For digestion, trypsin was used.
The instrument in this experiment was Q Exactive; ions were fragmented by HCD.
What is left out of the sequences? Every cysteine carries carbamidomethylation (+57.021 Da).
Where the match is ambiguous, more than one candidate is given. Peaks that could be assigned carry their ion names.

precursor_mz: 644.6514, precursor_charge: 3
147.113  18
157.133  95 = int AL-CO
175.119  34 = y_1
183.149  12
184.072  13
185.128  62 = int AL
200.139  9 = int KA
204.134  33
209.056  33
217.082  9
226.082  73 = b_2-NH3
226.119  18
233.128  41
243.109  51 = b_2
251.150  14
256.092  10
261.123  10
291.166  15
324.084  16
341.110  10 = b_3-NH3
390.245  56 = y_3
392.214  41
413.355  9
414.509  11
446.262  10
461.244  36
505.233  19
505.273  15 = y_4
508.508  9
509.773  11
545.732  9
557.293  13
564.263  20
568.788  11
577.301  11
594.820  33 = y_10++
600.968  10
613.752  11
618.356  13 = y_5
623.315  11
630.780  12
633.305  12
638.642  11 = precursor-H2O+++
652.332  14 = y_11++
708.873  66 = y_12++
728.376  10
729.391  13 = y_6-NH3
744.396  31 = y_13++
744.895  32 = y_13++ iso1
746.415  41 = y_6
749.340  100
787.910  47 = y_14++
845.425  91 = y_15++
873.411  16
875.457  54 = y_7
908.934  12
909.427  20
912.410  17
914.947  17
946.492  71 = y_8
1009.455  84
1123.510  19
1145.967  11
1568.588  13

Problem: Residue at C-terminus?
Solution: Arginine, written R.

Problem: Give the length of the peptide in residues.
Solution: Residue count: 17.

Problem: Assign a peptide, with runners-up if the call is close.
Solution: NQDSALDNKAEQLDSKR [near certain, 99%]

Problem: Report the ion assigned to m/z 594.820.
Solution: The peak at m/z 594.820 is the ion y_10++, which here means the last 10 residues (NKAEQLDSKR), charge 2+.

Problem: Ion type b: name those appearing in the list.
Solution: b2.